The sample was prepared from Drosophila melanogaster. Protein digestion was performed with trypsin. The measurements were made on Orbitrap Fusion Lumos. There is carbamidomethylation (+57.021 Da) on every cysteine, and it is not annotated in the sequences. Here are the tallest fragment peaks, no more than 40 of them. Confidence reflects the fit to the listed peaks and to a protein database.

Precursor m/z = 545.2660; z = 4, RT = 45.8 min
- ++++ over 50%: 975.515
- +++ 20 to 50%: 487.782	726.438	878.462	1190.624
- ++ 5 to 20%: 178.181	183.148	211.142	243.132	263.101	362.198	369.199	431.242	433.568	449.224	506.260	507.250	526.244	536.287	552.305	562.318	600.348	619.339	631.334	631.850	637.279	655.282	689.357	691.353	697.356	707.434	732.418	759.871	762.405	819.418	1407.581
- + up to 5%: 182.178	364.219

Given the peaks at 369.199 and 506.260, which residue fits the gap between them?
That is a gap of 137.061, so it matches histidine (H) (residue mass 137.059).

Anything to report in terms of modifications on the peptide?
Yes, record oxidation on M2.

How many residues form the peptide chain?
It contains 18 residues.

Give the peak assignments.
y3 +HGR at 369.199 | y4 +H at 506.260 | y5 +I at 619.339 | y6 +I at 732.418 | y7++ +E at 431.242 | y8++ +L at 487.782 | y9++ +E at 552.305 | y10 +S at 1190.624 | y11++ +A at 631.334 | b5 at 655.282 | b5-H2O at 637.279 | int M[+15.9949]HLQ at 526.244

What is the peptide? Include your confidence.
1. EM[+15.9949]HLQFDASELEIIHHGR (prob. 99%)